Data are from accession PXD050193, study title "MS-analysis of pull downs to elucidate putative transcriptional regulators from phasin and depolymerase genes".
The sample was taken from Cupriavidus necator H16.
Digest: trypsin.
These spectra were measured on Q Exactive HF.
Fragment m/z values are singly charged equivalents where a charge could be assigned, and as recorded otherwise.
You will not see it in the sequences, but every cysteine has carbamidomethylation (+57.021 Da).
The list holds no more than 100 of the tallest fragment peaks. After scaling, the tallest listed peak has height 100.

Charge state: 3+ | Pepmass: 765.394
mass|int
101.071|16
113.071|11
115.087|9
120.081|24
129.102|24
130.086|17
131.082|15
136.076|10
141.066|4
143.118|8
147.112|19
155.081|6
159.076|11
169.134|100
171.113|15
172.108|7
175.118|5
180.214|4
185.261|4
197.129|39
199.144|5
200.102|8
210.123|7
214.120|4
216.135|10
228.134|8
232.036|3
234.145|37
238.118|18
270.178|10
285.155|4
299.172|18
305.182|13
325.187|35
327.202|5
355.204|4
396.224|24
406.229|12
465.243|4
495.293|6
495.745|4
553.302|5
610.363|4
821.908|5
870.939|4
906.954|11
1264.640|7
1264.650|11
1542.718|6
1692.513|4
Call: GTPVQAVVYDPTRDELFTASK [99%]
Mods: none
Theoretical neutral mass: 2293.1590 Da
Intensity explained: 83%
Backbone bonds with an ion: 9 of 20
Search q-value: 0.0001
Organism: Cupriavidus necator
Observed mass: 2293.160 Da
Marked peaks:
  101.071 imm. Q
  120.081 imm. F
  129.102 y1-H2O
  130.086 y1-NH3
  131.082 a2
  136.076 imm. Y
  141.066 b2-H2O
  143.118 internal AV-CO
  147.112 y1
  159.076 b2
  169.134 internal PV-CO
  171.113 internal AV
  172.108 internal QA-CO
  197.129 internal PV
  199.144 internal VV
  200.102 internal QA
  216.135 y2-H2O
  228.134 a3
  234.145 y2
  238.118 b3-H2O
  299.172 internal VQA
  305.182 y3
  325.187 internal PVQ
  396.224 internal PVQA
  406.229 y4
  465.243 b5-H2O
  495.293 internal PVQAV
  553.302 y5
  870.939 y15 2+
  1264.650 y11
  1542.718 y13